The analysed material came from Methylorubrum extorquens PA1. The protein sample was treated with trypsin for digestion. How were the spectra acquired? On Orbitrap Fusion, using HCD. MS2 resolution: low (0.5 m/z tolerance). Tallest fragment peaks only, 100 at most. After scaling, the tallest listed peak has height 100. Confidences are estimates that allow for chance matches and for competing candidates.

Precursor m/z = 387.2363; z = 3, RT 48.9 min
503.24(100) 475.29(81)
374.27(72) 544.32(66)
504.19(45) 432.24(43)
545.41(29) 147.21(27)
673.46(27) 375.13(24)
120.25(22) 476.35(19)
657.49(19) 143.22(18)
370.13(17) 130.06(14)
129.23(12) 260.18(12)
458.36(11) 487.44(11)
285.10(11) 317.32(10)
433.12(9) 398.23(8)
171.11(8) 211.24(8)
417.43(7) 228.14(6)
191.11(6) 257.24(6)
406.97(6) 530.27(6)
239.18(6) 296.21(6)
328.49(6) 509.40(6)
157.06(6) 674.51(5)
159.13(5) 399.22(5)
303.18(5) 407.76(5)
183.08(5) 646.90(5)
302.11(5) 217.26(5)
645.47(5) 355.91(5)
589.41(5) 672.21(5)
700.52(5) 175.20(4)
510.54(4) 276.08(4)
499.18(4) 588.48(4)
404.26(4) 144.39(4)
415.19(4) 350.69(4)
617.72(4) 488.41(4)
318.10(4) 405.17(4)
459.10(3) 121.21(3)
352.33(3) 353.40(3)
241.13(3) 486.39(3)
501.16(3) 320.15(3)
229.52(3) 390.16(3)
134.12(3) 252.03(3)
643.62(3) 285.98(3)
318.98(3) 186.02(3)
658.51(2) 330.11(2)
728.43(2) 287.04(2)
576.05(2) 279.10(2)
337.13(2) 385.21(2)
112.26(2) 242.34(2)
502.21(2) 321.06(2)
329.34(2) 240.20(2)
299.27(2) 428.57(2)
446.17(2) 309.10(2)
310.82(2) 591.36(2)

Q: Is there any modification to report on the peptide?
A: No, there is none to report.

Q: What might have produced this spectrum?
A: RAFGALGIGGLK
Posterior probability: 0.99
Also possible: none

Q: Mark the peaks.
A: immonium F at 120.25 | a1 or y1-H2O at 129.23 | y1-NH3 at 130.06 | y1 at 147.21 | b2 at 228.14 | y2 at 260.18 | y3 at 317.32 | y4 at 374.27 | b4 at 432.24 | b4 13C at 433.12 | a5 at 475.29 | y5 at 487.44 | y5 13C at 488.41 | b5 at 503.24 | b5 13C at 504.19 | y6 at 544.32 | y6 13C at 545.41 | y7 at 657.49 | y7 13C at 658.51 | b7 at 673.46 | b7 13C at 674.51 | y8 at 728.43

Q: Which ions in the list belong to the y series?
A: y1, y2, y3, y4, y5, y6, y7 and y8.

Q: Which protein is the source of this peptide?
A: Methylenetetrahydrofolate dehydrogenase (mtdA, A0A1P8QVR4), residues 245 to 256; number of other genes with the same peptide: 1.

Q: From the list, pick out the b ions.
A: b2, b4, b5 and b7.